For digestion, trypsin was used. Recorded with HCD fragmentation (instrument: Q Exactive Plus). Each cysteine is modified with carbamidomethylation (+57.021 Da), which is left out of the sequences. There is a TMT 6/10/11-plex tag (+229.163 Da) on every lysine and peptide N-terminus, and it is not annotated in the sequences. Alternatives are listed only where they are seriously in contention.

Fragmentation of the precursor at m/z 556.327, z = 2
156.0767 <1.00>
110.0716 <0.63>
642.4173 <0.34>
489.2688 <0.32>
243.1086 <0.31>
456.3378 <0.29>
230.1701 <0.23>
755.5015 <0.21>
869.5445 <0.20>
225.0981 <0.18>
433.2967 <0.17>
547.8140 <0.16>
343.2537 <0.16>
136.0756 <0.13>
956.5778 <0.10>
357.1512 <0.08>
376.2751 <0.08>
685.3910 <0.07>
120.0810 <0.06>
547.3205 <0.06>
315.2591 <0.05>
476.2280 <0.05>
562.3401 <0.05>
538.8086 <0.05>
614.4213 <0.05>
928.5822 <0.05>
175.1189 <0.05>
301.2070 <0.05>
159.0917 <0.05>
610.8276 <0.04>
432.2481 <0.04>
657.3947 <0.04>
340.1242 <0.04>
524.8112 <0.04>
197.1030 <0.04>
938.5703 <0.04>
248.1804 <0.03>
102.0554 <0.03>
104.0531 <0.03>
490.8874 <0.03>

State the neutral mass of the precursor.
The calculation (m/z − 1.00728) × 2 returns 1110.639 Da.

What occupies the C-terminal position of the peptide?
Residue: histidine (H).

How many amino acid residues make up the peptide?
7 residues.

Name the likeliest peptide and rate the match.
LLWLNSH (confidence 99%)

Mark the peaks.
156.0767 (y1), 243.1086 (y2), 357.1512 (y3), 343.2537 (b1), 456.3378 (b2), 642.4173 (b3), 755.5015 (b4), 869.5445 (b5), 956.5778 (b6), 225.0981 (y2-H2O), 340.1242 (y3-NH3), 938.5703 (b6-H2O), 315.2591 (a1), 614.4213 (a3), 928.5822 (a6), 547.3205 (precursor-H2O(2+)), 547.8140 (precursor-NH3(2+)), 110.0716 (imm(H)), 159.0917 (imm(W)), 230.1701 (whole tag)